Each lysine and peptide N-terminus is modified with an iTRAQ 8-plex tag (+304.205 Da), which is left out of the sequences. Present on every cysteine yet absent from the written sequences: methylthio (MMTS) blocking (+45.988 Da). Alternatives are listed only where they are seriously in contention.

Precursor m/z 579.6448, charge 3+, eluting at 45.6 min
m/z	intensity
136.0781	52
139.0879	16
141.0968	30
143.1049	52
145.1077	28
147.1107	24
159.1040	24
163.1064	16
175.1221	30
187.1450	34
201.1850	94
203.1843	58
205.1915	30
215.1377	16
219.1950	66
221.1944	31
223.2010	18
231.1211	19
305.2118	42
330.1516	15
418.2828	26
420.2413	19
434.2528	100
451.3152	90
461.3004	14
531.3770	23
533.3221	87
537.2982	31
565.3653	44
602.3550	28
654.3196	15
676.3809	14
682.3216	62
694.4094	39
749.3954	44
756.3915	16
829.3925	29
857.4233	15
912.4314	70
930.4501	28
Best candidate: EVCFTIENK - almost certain
PTMs: only the fixed ones | Formula: C62[13C]14H125N17[15N]2O22S2 | Theoretical neutral mass: 1735.9098 Da | Mass error: +1.6 ppm | Bond coverage: 8 of 8 | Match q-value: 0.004 | Source protein: Staphylococcal nuclease domain-containing protein 1 (SND1, Q7KZF4) | Location: 94-102 | Taxon: Homo sapiens | Measured neutral mass: 1735.913 Da
Labelled peaks:
136.0781	52	none
139.0879	16	none
141.0968	30	none
143.1049	52	none
145.1077	28	none
147.1107	24	none
159.1040	24	none
163.1064	16	none
175.1221	30	none
187.1450	34	none
201.1850	94	none
203.1843	58	none
205.1915	30	none
215.1377	16	none
219.1950	66	none
221.1944	31	none
223.2010	18	none
231.1211	19	none
305.2118	42	cleaved tag
330.1516	15	none
418.2828	26	none
420.2413	19	none
434.2528	100	b(1)
451.3152	90	y(1)
461.3004	14	none
531.3770	23	none
533.3221	87	b(2)
537.2982	31	none
565.3653	44	y(2)
602.3550	28	none
654.3196	15	a(3)
676.3809	14	y(3)-18
682.3216	62	b(3)
694.4094	39	y(3)
749.3954	44	none
756.3915	16	none
829.3925	29	b(4)
857.4233	15	none
912.4314	70	b(5)-18
930.4501	28	b(5)

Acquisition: The sample under study is from Homo sapiens. Digested with trypsin. Instrument for these spectra: TripleTOF 5600.